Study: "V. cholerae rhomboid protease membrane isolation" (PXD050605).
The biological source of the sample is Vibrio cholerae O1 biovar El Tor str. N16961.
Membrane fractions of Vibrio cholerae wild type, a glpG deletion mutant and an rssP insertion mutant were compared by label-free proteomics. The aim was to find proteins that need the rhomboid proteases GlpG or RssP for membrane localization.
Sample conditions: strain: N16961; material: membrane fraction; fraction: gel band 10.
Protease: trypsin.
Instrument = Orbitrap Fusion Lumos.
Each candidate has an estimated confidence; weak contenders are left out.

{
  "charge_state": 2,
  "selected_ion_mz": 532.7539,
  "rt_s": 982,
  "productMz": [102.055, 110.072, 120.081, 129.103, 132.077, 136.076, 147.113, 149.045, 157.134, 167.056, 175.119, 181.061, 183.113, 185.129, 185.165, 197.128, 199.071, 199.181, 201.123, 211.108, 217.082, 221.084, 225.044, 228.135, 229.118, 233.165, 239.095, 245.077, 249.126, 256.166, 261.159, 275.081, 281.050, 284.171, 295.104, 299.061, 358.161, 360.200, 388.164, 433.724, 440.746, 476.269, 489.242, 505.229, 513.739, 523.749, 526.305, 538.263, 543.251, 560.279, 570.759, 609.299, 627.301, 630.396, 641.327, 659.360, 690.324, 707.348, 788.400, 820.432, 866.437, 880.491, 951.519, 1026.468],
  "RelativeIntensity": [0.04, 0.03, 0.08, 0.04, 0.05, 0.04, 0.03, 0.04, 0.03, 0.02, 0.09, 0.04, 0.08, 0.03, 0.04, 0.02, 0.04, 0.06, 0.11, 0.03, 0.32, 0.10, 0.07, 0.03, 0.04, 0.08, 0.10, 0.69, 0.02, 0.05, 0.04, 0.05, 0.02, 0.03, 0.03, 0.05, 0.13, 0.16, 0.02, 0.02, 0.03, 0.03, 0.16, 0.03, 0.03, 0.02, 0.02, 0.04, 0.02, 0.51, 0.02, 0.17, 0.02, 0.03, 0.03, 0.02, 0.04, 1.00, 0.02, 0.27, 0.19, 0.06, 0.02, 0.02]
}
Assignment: DEIFAEGQR (prob. 99%)
Mods: none
Formula: C45H69N13O17
Monoisotopic mass: 1063.4934 Da
Bonds covered: 6 of 8
Protein match: Uncharacterized protein (VC_1492, Q9KRZ1)
Organism: Vibrio cholerae
Measured neutral mass: 1063.493 Da
Order taken from the database: D1-E2, G7-Q8
Assignments: y6 (707.348), b2 (245.077), y5 (560.279), a2 (217.082), y7 (820.432), y3 (360.200), y4 (489.242), b3 (358.161), y1 (175.119), int IF-28 (233.165), F immonium (120.081), int IF (261.159), y6-17 (690.324), E immonium (102.055), b4 (505.229), y5-17 (543.251), prec-18^2 (523.749)